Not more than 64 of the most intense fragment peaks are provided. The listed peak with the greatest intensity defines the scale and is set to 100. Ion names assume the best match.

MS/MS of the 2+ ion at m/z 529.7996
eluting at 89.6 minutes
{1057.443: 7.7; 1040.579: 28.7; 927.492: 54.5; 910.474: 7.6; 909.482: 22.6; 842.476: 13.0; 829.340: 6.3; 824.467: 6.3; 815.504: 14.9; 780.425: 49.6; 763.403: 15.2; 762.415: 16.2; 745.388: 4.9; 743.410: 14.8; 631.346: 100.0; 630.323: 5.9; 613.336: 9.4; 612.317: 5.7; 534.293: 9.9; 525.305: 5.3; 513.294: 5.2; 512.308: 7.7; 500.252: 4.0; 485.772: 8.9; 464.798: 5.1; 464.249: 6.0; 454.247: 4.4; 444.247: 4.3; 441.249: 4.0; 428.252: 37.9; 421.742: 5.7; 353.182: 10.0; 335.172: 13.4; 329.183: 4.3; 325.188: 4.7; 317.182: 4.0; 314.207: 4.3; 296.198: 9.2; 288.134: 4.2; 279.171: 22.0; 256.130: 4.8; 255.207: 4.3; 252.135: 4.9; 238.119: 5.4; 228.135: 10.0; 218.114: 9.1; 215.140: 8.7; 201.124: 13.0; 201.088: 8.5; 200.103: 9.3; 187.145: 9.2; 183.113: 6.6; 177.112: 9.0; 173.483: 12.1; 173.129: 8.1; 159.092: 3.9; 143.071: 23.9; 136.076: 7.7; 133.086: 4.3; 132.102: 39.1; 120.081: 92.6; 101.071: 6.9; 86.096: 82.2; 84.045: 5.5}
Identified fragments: 132.102 y1, 279.171 y2, 534.293 y5, 631.346 y6, 745.388 y7, 201.124 b2, 314.207 b3, 428.252 b4, 525.305 b5, 780.425 b8, 927.492 b9, 613.336 y6-H2O, 183.113 b2-H2O, 296.198 b3-H2O, 762.415 b8-H2O, 763.403 b8-NH3, 909.482 b9-H2O, 910.474 b9-NH3, 173.129 a2, 228.135 LN internal, 238.119 PGT-H2O internal, 252.135 PPG internal, 256.130 PGT internal, 325.188 LNP internal, 329.183 TLN internal, 353.182 PPGT internal, 500.252 PPGTF internal, 86.096 imm. L/I, 120.081 imm. F
Hits:
1. VTLNPPGTFL - 99%
Mods: none | Molecular formula: C50H79N11O14 | Calculated monoisotopic mass: 1057.5808 Da | Mass error: +3.6 ppm | From protein: NADH dehydrogenase [ubiquinone] 1 alpha subcomplex subunit 11 (NDUFA11, Q86Y39) | Residues: 41-50 | Species: Homo sapiens | Neutral mass: 1057.585 Da | Residues whose order the peaks leave open: V1-T2, P6-T8
Further peaks fit a co-eluting peptide: TLQTWLVQA (2+, m/z 530.30): 215.140 b2, 218.114 y2, 317.182 y3, 444.247 b4, 630.323 b5, 743.410 b6, 842.476 b7

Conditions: The sample was taken from Homo sapiens. Experimental condition: run type: fraction series; strain: SK-N-MC expressing HLA-A*02:01; material: cells; health: Ewing sarcoma; treatment: untreated; extract: HLA class I peptides (bb7.2 immunoprecipitation); fraction: 7. These peptides were analyzed without prior protease digestion. Mass spectrometer used: Orbitrap Fusion.